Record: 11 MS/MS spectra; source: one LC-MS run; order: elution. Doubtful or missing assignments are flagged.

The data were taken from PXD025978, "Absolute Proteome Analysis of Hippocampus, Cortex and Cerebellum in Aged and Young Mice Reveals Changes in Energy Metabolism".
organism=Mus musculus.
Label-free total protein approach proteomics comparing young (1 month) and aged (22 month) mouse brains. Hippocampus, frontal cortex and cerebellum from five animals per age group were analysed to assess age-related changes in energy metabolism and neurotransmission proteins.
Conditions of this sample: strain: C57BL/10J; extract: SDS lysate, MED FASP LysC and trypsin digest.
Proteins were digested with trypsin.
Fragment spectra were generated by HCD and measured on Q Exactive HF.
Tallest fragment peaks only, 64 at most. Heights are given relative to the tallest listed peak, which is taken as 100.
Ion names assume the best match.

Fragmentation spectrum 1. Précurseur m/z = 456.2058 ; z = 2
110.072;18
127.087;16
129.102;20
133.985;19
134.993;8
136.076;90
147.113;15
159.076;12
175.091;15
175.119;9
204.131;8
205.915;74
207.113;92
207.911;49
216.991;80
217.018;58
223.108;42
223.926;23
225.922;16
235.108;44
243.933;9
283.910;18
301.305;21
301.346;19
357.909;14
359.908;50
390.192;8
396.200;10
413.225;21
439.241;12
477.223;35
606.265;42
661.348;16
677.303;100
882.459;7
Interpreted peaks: y1 +R 175.119; y4 +GMN 477.223; y5 +E 606.265; y6 +A 677.303; b2 +AY 235.108; a2 207.113; immonium Y 136.076
ID: AYAEGMNR
Certainty: moderate

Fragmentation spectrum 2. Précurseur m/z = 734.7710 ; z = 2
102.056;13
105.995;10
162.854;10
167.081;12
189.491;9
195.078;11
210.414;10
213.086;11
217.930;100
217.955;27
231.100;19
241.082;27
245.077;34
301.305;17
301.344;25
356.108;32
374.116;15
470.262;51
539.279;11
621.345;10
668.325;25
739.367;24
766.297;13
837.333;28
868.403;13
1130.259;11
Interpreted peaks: no ion series assigned
ID: none found

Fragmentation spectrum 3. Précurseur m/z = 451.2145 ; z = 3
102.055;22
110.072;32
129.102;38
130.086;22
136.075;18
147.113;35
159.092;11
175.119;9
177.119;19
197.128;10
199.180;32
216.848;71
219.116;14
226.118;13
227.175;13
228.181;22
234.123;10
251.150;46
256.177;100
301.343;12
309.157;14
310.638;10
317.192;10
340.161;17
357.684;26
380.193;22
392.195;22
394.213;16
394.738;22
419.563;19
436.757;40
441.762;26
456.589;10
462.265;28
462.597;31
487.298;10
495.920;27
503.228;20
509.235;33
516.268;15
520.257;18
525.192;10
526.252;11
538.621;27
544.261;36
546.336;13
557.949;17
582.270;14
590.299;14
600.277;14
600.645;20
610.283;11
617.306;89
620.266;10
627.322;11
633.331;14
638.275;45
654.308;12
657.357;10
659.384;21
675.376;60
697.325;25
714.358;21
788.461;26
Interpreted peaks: no ion series assigned
ID: no peptide assigned

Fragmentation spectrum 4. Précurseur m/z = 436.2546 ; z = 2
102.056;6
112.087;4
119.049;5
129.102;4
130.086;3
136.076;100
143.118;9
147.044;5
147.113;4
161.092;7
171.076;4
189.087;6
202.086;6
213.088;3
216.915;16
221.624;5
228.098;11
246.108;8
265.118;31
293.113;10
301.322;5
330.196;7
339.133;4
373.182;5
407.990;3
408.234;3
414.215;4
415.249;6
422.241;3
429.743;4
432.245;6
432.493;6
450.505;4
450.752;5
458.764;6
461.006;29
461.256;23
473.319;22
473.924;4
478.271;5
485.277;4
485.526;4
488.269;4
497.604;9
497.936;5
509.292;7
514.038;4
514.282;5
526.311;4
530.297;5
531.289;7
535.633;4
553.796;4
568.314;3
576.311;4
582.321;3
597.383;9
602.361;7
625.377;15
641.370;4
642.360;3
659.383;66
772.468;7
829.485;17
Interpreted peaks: no ion series assigned
ID: unidentified

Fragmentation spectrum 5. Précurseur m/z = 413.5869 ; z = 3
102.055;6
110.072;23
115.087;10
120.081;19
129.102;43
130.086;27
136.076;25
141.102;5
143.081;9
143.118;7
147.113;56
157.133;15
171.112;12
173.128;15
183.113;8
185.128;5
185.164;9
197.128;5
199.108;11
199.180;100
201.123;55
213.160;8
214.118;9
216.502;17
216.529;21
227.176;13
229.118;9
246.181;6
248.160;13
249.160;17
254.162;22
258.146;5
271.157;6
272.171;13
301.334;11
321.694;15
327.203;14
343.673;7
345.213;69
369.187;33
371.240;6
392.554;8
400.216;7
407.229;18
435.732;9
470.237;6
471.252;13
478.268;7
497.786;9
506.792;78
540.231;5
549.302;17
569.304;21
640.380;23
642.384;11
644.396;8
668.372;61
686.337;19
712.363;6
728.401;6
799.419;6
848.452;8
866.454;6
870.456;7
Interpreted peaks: no ion series assigned
ID: no reliable match

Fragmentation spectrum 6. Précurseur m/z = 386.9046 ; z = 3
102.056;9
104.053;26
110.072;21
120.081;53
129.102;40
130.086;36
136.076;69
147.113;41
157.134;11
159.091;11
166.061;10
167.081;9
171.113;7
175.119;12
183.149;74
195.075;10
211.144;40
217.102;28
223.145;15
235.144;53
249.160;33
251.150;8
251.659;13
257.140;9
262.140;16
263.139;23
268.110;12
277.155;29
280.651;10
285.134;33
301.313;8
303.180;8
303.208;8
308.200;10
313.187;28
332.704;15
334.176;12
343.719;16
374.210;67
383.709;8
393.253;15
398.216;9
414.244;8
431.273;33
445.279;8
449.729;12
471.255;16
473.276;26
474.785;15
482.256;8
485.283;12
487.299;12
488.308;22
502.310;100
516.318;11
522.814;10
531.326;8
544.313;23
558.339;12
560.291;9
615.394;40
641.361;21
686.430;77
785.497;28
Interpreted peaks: y1 +K 147.113; y3 +QR 431.273; y4 +A 502.310; y4^2 251.659; y5 +L 615.394; y5^2 308.200; y6 +A 686.430; y6^2 343.719; y7 +V 785.497; y7^2 393.253; y8^2 +Y 474.785; y9^2 +L 531.326; b2 +PL 211.144; b3 +Y 374.210; b4 +V 473.276; b5 +A 544.313; y1-H2O 129.102; y1-NH3 130.086; y3-NH3 414.244; y4-NH3 485.283; y9-NH3^2 522.814; a2 183.149; a4 445.279; a5 516.318; int(VA) 171.113; int(YV-CO) 235.144; int(LY-CO) 249.160; int(YV) 263.139; int(LY) 277.155; int(LAQ) 313.187; int(YVA) 334.176; immonium Y 136.076
ID: PLYVALAQRK
Certainty: strong

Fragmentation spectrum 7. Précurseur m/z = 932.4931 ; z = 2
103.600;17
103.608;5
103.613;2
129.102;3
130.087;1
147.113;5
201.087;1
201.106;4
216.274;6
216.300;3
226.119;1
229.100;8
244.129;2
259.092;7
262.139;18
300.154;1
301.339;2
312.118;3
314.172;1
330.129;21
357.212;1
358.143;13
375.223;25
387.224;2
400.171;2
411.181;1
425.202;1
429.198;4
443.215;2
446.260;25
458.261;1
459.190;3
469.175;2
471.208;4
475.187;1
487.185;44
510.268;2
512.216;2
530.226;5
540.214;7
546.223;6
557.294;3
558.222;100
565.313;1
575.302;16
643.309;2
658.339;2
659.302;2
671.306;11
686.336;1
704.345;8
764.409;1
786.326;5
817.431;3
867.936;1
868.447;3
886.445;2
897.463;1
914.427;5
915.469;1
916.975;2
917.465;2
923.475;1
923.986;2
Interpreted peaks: no ion series assigned
ID: unknown

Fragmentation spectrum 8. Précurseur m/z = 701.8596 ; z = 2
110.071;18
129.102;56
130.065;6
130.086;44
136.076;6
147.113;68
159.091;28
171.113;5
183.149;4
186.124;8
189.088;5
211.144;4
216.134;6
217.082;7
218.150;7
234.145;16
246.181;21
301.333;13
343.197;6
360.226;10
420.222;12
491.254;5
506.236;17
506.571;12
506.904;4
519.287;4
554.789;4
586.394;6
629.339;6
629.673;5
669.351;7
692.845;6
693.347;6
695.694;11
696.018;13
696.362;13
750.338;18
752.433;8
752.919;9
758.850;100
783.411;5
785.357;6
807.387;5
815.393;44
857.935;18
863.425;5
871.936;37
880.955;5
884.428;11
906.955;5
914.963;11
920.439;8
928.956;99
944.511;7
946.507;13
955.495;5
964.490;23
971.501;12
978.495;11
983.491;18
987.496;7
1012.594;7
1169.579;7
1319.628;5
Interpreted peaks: no ion series assigned
ID: no peptide assigned

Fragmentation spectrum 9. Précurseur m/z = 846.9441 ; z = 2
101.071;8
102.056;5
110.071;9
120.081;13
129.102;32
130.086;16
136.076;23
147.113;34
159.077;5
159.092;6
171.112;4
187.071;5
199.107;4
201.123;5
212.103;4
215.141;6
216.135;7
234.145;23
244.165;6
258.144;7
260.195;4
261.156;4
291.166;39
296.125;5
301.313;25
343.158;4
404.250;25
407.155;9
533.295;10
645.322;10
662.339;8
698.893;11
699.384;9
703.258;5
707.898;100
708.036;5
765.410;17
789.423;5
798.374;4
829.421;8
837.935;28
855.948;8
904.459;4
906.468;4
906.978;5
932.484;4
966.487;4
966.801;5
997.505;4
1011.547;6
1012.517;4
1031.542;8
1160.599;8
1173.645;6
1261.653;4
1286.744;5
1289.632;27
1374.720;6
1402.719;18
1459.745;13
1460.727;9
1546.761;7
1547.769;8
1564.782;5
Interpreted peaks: no ion series assigned
ID: no confident match

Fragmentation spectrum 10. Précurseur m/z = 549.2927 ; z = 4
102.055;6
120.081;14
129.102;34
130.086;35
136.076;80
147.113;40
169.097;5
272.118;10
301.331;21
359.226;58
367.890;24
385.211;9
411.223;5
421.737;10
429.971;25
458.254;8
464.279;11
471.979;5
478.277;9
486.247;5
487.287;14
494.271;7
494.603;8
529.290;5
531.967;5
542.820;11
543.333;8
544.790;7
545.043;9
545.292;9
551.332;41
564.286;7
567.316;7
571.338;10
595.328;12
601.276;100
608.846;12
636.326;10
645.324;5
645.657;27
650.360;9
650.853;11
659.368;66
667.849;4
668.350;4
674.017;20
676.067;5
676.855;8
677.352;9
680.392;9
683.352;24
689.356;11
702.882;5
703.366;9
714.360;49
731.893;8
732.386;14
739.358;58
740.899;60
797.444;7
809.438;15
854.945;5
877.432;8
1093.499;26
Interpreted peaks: no ion series assigned
ID: no confident match

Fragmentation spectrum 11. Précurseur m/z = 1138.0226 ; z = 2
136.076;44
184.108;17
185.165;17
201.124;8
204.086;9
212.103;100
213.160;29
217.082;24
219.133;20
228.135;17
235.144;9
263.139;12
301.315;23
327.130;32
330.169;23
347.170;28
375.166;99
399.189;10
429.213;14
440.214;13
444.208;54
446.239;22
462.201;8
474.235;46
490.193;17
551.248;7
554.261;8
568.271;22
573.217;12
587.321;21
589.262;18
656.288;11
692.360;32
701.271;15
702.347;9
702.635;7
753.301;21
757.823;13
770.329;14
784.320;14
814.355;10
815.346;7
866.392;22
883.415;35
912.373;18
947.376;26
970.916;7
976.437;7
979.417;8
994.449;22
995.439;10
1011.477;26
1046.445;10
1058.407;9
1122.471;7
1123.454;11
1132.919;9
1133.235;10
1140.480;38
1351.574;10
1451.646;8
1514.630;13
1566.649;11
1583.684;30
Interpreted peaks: no ion series assigned
ID: not identified